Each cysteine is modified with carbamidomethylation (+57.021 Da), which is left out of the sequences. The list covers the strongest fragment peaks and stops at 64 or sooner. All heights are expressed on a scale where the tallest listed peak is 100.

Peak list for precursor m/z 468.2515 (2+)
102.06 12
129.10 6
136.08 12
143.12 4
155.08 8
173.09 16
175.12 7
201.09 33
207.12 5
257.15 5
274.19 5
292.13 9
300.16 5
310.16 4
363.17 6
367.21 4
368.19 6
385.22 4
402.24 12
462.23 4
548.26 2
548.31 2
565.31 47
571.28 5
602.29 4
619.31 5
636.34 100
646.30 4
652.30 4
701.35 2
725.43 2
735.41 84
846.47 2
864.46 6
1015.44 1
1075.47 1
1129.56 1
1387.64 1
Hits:
* AEVAYQVR, 0.99
Mods: none | Chemical formula: C41H66N12O13 | Calculated mass: 934.4872 Da | Bonds covered: 7 of 7 | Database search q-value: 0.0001 | Source protein: Beta-mannosidase (MANBA, G1SZJ7) | Residues: 417-424 | Observed mass: 934.488 Da | Order taken from the database: none
Peak labels:
imm E	102.06
a2	173.09
y1	175.12
b2	201.09
y2	274.19
int(YQ)	292.13
b3	300.16
int(AYQ)	363.17
y3-NH3	385.22
y3	402.24
y4	565.31
y5-NH3	619.31
y5	636.34
y6	735.41
y7	864.46

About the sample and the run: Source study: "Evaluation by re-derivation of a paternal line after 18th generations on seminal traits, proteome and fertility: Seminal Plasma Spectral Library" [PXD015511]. The material is from Oryctolagus cuniculus. Peptides were generated by digestion with trypsin. Acquired on TripleTOF 5600.